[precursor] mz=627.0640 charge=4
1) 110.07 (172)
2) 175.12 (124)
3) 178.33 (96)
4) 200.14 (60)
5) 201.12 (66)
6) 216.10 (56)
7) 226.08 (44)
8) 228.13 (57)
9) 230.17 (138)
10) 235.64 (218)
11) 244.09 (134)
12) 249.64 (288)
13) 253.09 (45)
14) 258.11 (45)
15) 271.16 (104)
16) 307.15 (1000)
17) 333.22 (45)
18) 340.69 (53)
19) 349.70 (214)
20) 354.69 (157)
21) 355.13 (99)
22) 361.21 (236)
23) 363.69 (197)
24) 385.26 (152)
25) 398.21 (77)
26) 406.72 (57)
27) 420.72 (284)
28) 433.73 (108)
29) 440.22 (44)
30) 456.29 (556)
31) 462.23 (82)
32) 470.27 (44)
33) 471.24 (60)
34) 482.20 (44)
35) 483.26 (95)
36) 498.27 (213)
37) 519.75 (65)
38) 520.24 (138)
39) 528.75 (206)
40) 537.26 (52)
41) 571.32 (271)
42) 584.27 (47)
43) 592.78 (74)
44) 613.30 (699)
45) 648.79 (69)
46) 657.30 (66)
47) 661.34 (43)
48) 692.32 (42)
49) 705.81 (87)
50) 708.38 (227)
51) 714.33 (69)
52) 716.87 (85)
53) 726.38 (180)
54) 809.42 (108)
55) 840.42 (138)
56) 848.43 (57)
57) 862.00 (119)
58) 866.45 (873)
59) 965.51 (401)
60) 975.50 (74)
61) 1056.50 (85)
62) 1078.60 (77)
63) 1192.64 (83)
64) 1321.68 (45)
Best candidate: (tmt)-MHDLNTDQENLVGTHDAPIR 99%
Mods: a TMT 6/10/11-plex tag on the N-terminus
Theoretical neutral mass: 2504.2281 Da
Precursor error: -0.5 ppm
Explained intensity: 86%
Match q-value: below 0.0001
Protein: Mitotic checkpoint protein BUB3 (BUB3, O43684)
Protein positions: 81-100
Order not fixed by the main ion series: P18-I19
Labelled peaks:
m/z 307.15: b3(2+)
m/z 866.45: y8
m/z 613.30: b3
m/z 456.29: y4
m/z 965.51: y9
m/z 249.64: b2(2+)
m/z 420.72: b5(2+)
m/z 571.32: y5
m/z 361.21: b1
m/z 708.38: y6
m/z 498.27: b2
m/z 528.75: b7(2+)
m/z 363.69: b4(2+)
m/z 726.38: b4
m/z 110.07: immonium H
m/z 354.69: y6(2+)
m/z 385.26: y3
m/z 230.17: intact tag
m/z 840.42: b5
m/z 520.24: b7-NH3(2+)
m/z 244.09: int. DQ
m/z 175.12: y1
m/z 809.42: y7
m/z 433.73: y8(2+)
m/z 483.26: y9(2+)
m/z 705.81: b10-NH3(2+)
m/z 716.87: y13-NH3(2+)
m/z 1056.50: b7
m/z 1192.64: y11
m/z 462.23: b6-H2O(2+)
m/z 1078.60: y10
m/z 592.78: b8(2+)
m/z 648.79: b9-NH3(2+)
m/z 714.33: b10(2+)
m/z 657.30: b9(2+)
m/z 519.75: b7-H2O(2+)
m/z 471.24: b6(2+)
m/z 200.14: int. LN-CO
m/z 848.43: y8-H2O
m/z 228.13: int. LN
m/z 216.10: int. NT
m/z 584.27: b8-NH3(2+)
m/z 253.09: int. HD
m/z 1321.68: y12
m/z 258.11: int. QE
m/z 333.22: a1
m/z 470.27: a2
m/z 661.34: y12(2+)

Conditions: Organism: Homo sapiens. Recorded for this sample: material: cultured cells. Cleaved with trypsin. How were the spectra acquired? On Orbitrap Fusion Lumos, using HCD.